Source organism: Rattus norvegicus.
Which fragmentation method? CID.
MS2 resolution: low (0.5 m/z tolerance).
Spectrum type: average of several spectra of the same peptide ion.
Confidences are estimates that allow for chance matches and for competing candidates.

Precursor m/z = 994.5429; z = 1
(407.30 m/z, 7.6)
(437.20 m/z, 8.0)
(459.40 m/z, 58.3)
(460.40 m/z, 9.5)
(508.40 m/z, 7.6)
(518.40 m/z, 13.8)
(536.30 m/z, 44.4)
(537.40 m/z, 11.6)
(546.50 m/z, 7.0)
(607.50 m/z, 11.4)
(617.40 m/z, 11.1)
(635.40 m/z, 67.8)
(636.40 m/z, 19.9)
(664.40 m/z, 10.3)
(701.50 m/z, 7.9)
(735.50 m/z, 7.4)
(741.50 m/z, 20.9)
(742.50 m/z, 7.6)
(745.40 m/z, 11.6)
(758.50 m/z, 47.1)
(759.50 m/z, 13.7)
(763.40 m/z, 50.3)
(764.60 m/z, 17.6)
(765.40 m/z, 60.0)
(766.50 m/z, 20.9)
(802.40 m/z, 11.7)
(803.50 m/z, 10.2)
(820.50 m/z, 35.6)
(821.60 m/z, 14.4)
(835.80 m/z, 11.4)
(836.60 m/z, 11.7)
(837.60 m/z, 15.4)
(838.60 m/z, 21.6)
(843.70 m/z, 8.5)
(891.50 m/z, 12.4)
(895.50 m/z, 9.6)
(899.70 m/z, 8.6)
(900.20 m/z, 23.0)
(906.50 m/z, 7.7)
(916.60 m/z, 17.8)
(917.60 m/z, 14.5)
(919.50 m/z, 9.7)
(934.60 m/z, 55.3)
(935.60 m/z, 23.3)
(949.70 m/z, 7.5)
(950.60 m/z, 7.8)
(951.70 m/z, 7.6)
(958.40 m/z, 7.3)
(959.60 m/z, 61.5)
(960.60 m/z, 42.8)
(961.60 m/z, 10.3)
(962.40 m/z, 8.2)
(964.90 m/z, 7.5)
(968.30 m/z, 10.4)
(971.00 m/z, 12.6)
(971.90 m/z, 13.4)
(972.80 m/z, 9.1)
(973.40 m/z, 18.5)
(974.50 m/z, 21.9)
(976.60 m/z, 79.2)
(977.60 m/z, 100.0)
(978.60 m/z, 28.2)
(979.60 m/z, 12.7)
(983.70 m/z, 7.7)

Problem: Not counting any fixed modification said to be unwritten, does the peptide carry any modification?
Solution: None to report.

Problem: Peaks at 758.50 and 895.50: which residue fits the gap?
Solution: It works out to 137.00, which fits histidine (H) (residue mass 137.06).

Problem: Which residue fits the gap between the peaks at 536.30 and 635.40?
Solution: They sit 99.10 apart, and that matches valine (V) (residue mass 99.07).

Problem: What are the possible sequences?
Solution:
1) VHGLEVQGR [0.99]

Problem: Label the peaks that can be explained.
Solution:
407.30	b4+
459.40	y4+
460.40	y4+ isotope
518.40	b5-H2O+
536.30	b5+
537.40	b5+ isotope
617.40	b6-H2O+
635.40	b6+
636.40	b6+ isotope
701.50	y6+
745.40	b7-H2O+
758.50	y7+
759.50	y7+ isotope
763.40	b7+
764.60	b7+ isotope
802.40	b8-H2O+
820.50	b8+
821.60	b8+ isotope
895.50	y8+
976.60	prec-H2O+
977.60	prec-NH3+

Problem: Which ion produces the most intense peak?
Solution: The ion observed at m/z 977.60 is prec-NH3+. It represents the whole peptide after loss of ammonia.